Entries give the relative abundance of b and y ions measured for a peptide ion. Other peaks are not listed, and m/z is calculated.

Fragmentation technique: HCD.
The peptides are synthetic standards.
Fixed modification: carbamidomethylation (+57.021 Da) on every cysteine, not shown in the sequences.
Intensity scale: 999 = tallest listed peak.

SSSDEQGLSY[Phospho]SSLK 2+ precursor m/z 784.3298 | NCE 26
934.4282 = 999 "y8"
764.3226 = 739 "y6"
677.2906 = 210 "y5"
697.2978 = 200 "y12++"
877.4067 = 200 "y7"
434.2609 = 150 "y4"
506.1729 = 150 "b5"
634.2314 = 150 "b6"
377.1303 = 130 "b4"
175.0713 = 100 "b2"
804.3370 = 100 "b8"
1062.4867 = 100 "y9"
1191.5293 = 90 "y10"
147.1128 = 80 "y1"
1306.5563 = 70 "y11"
347.2289 = 60 "y3"
531.7470 = 60 "y9++"
691.2529 = 60 "b7"
1393.5883 = 50 "y12"
596.2683 = 40 "y10++"
653.7817 = 40 "y11++"
740.8138 = 40 "y13++"
260.1969 = 30 "y2"
262.1034 = 20 "b3"
891.3690 = 20 "b9"
1134.3987 = 10 "b10"

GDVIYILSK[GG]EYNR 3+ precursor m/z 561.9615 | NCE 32
1023.5218 = 999 "y7"
910.4377 = 939 "y6"
272.1241 = 440 "b3"
581.2678 = 400 "y4"
512.2645 = 380 "y7++"
1136.6058 = 290 "y8"
823.4057 = 230 "y5"
452.2252 = 190 "y3"
455.7225 = 190 "y6++"
650.3382 = 180 "y9++"
175.1190 = 140 "y1"
568.8066 = 130 "y8++"
173.0557 = 110 "b2"
289.1619 = 100 "y2"
385.2082 = 90 "b4"
756.4145 = 90 "y11++"
412.2065 = 80 "y5++"
1299.6692 = 80 "y9"
698.3614 = 40 "b11++"
706.8802 = 40 "y10++"

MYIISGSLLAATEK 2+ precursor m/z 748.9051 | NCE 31
295.1111 = 999 "b2"
976.5309 = 529 "y10"
408.1952 = 420 "b3"
1089.6150 = 330 "y11"
889.4989 = 210 "y9"
1202.6991 = 140 "y12"
519.2773 = 130 "y5"
448.2402 = 100 "y4"
147.1128 = 80 "y1"
377.2031 = 80 "y3"
632.3614 = 80 "y6"
832.4775 = 50 "y8"
745.4454 = 40 "y7"
521.2792 = 30 "b4"
276.1554 = 20 "y2"
608.3112 = 10 "b5"

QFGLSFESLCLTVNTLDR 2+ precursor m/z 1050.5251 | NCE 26
1091.5514 = 999 "y9"
618.3206 = 929 "y5"
818.4366 = 859 "y7"
1291.6675 = 709 "y11"
931.5208 = 549 "y8"
1420.7101 = 440 "y12"
717.3890 = 430 "y6"
1204.6354 = 410 "y10"
333.1557 = 340 "b3"
446.2398 = 300 "b4"
809.3828 = 250 "b7"
276.1343 = 240 "b2"
1654.8105 = 240 "y14"
504.2776 = 230 "y4"
175.1190 = 220 "y1"
290.1459 = 220 "y2"
1567.7784 = 220 "y13"
1009.4989 = 200 "b9"
884.4509 = 180 "y15++"
403.2299 = 170 "y3"
533.2719 = 140 "b5"
912.9617 = 140 "y16++"
1282.6136 = 80 "b11"
986.4958 = 70 "y17++"
680.3402 = 60 "b6"
1169.5295 = 60 "b10"
896.4149 = 50 "b8"

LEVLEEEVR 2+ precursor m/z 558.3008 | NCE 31
243.1339 = 999 "b2"
873.4677 = 829 "y7"
774.3992 = 669 "y6"
661.3151 = 460 "y5"
532.2725 = 200 "y4"
342.2024 = 170 "b3"
1002.5102 = 170 "y8"
274.1874 = 120 "y2"
175.1190 = 90 "y1"
403.2299 = 50 "y3"

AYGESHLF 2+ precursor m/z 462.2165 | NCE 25
689.3253 = 999 "y6"
235.1077 = 200 "b2"
426.6980 = 170 "y7++"
503.2613 = 90 "y4"
852.3887 = 90 "y7"
166.0863 = 50 "y1"
416.2292 = 40 "y3"
632.3038 = 40 "y5"
292.1292 = 30 "b3"
279.1703 = 10 "y2"
645.2627 = 10 "b6"
758.3468 = 10 "b7"